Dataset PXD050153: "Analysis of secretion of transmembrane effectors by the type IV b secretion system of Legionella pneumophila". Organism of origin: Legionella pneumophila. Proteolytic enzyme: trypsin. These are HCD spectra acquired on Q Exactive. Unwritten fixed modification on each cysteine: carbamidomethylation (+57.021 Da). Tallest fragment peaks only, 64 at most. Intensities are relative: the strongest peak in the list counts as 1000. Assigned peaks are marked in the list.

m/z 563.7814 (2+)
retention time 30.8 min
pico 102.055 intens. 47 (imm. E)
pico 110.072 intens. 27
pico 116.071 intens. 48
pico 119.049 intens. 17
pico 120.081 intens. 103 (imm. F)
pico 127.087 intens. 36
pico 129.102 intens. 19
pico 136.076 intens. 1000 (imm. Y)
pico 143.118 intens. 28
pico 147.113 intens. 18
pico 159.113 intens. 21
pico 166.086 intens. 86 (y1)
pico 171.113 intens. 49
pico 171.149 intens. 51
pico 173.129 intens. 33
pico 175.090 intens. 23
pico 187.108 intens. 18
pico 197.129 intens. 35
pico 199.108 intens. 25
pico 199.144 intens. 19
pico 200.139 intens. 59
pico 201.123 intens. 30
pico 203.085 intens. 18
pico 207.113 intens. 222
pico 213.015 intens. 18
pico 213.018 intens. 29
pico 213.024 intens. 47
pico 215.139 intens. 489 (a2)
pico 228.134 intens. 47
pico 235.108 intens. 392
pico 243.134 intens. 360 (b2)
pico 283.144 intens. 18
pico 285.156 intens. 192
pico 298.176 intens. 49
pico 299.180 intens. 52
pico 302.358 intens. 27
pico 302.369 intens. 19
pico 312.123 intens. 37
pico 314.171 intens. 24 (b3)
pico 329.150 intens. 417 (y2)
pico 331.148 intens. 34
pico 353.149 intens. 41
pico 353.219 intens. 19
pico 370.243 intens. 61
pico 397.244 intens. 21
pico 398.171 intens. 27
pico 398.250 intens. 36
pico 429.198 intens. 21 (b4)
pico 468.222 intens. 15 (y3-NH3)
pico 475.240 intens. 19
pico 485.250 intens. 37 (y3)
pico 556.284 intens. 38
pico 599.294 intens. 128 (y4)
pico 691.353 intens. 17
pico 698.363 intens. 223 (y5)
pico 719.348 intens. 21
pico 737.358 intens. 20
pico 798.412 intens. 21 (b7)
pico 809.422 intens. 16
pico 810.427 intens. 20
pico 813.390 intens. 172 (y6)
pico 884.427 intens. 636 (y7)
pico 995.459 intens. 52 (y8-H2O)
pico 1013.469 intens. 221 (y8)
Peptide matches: {"IEADVNRYF": "high, 99%"}
Chemical formula: C51H75N13O16 | Error: +2.5 ppm | Intensity explained: 66% | Backbone bonds with an ion: 8 of 8 | Precursor neutral mass: 1125.548 Da | Residues whose order the peaks leave open: none